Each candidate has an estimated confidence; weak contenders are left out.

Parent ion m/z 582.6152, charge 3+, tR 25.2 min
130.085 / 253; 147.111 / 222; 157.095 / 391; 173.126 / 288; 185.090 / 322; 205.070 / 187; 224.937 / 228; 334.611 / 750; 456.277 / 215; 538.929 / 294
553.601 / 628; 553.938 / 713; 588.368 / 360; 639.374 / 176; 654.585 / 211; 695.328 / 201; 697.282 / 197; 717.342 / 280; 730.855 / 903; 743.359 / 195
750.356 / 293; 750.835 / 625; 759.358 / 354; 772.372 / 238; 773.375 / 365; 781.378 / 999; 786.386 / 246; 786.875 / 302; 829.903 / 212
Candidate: SPTSQEVMFLTIQVK + a calcium ion in place of two protons (+37.947 Da) (site open), 40%; alternatively other, 60%
Peak labels: {"y1-NH3": 130.085, "y1": 147.111, "a2": 157.095, "b2": 185.090, "int(LTIQ)": 456.277, "y14³⁺": 553.601, "y14³⁺ iso1": 553.938, "y5": 588.368, "y12²⁺": 730.855, "y13-H2O²⁺": 772.372, "y13²⁺": 781.378, "y14²⁺": 829.903}

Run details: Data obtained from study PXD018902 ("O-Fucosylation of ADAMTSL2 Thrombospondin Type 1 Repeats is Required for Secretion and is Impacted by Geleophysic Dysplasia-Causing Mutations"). Sample from Mus musculus. Cleaved with trypsin. Instrument used: Q Exactive. Fragmentation used: HCD.